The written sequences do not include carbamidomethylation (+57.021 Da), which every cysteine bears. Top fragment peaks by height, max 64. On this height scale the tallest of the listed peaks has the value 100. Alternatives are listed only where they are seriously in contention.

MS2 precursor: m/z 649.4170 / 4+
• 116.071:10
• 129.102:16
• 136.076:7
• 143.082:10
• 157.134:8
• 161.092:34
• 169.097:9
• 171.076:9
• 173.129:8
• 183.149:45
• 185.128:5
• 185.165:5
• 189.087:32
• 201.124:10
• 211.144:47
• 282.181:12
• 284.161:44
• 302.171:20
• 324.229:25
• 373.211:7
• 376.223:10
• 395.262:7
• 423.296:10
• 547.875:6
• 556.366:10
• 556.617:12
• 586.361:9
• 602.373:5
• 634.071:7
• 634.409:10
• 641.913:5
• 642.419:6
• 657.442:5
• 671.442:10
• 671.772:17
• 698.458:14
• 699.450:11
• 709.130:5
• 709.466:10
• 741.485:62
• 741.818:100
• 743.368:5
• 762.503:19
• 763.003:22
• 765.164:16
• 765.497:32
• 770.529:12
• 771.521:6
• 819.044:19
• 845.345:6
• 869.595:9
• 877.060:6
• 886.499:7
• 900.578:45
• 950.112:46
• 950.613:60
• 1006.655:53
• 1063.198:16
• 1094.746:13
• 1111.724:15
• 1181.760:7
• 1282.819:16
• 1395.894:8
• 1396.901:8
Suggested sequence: TSLAPIIVYIKITSPKVLQRLIK 0.99
Molecular formula: C123H216N30O30 | Precursor mass error: +3.5 ppm | Share of listed intensity explained: 88% | Precursor neutral mass: 2593.639 Da
Assignments: 129.102 [y1-H2O+], 136.076 [imm(Y)], 157.134 [int(LA-CO)], 161.092 [a2+], 169.097 [int(AP)], 171.076 [b2-H2O+], 173.129 [int(SL-CO)], 183.149 [int(PI-CO)], 185.128 [int(LA)], 189.087 [b2+], 201.124 [int(SL)], 211.144 [int(PI)], 282.181 [int(LAP)], 284.161 [b3-H2O+], 302.171 [b3+], 324.229 [int(PII)], 373.211 [b4+], 376.223 [int(IVY)], 423.296 [int(PIIV)], 547.875 [y9++], 586.361 [int(PIIVY)], 641.913 [y11++], 642.419 [y11++ isotope], 657.442 [y5+], 671.442 [y17+++], 671.772 [y17+++ isotope], 698.458 [y12++], 709.130 [y18+++], 709.466 [y18+++ isotope], 741.485 [y19+++], 741.818 [y19+++ isotope], 762.503 [y13++], 763.003 [y13++ isotope], 765.164 [y20+++], 765.497 [y20+++ isotope], 770.529 [y6+], 819.044 [y14++], 869.595 [y7+], 900.578 [y15++], 950.112 [y16++], 950.613 [y16++ isotope], 1006.655 [y17++], 1063.198 [y18++], 1094.746 [y9+], 1111.724 [y19++], 1282.819 [y11+]

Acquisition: The biological source of the sample is Homo sapiens. The proteins had been digested by trypsin. Fragmentation method: HCD.